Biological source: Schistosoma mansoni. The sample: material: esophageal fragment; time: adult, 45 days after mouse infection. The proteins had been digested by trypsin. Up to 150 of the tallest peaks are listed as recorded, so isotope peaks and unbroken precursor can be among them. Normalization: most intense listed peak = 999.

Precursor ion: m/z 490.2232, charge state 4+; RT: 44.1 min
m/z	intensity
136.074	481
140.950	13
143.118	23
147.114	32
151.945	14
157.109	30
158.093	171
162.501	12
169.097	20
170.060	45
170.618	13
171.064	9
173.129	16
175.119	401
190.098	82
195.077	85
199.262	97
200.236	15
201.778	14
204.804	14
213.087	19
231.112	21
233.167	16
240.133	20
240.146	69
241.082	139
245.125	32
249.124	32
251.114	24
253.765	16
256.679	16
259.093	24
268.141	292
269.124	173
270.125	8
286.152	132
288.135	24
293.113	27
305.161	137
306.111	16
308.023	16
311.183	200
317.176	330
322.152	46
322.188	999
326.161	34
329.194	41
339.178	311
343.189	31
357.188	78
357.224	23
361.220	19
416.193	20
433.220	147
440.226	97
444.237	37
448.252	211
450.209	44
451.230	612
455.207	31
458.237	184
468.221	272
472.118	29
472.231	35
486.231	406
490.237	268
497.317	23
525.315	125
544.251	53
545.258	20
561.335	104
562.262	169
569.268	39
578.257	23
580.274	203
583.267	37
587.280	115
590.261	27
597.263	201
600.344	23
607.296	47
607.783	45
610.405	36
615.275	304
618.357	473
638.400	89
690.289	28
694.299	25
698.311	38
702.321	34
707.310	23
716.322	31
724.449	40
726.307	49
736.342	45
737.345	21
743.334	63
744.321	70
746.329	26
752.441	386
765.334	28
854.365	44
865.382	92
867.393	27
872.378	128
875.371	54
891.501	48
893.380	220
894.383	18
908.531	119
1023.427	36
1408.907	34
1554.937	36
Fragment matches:
136.07	imm Y
157.11	y(1)-H2O
158.09	y(1)-NH3
175.12	y(1)
241.08	internal EE-H2O
259.09	internal EE
268.14	b(2)-H2O
269.12	b(2)-NH3
270.13	b(2)-NH3 13C
286.15	b(2)
293.11	internal EY
305.16	y(2)-NH3
322.19	y(2)
329.19	a(3)
339.18	b(3)-H2O
343.19	internal WR
357.19	b(3)
433.22	y(3)-H2O
451.23	y(3)
458.24	a(4)
468.22	b(4)-H2O
472.23	internal EWR
486.23	b(4)
562.26	y(4)-H2O
578.26	internal REYE
580.27	y(4)
587.28	a(5)
597.26	b(5)-H2O
607.78	y(8)++
615.28	b(5)
716.32	a(6)
726.31	b(6)-H2O
743.33	y(5)
744.32	b(6)
854.37	y(6)-H2O
872.38	y(6)
Sequence: ERAEEEWREYEEFR, 99%
PTMs: none
Chemical formula: C85H120N24O30
Calculated monoisotopic mass: 1956.8602 Da
Precursor mass error: +1.8 ppm
Explained intensity: 58%
Cleavages seen: 11 of 13
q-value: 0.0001
Measured neutral mass: 1956.864 Da
Stretches of unproven order: E1-R2, W7-R8
Another precursor seems to contribute: SIRPAINVGLSVSR (3+), giving b(3) 357.22, y(3) 361.22, y(4) 448.25, b(5) 525.32, y(5) 561.34, y(6) 618.36, b(6) 638.40, b(7) 752.44, b(9) 908.53